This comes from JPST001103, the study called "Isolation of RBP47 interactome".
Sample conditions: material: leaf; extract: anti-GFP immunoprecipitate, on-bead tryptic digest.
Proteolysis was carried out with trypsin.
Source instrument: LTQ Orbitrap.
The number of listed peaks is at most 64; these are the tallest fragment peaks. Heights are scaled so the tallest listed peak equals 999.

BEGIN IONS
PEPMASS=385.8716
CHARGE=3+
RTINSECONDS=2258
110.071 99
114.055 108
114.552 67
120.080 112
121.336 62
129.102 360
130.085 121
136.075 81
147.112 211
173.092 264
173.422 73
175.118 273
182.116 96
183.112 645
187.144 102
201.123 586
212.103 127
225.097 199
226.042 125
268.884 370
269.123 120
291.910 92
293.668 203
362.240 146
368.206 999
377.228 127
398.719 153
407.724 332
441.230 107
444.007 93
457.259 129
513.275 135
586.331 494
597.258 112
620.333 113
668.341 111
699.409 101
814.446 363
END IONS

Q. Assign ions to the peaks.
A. 147.112 [y1]; 362.240 [y3]; 586.331 [y5]; 293.668 [y5^2]; 699.409 [y6]; 814.446 [y7]; 407.724 [y7^2]; 457.259 [y8^2]; 114.055 [b1]; 129.102 [y1-18]; 130.085 [y1-17]; 398.719 [y7-18^2]; 513.275 [y9-17^2]; 110.071 [immonium H]

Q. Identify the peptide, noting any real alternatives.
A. (ac)-AEVDISHSKK
Match confidence: 99%

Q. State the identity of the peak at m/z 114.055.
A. The peak at m/z 114.055 belongs to b1, i.e. the first residue (A), charge 1+.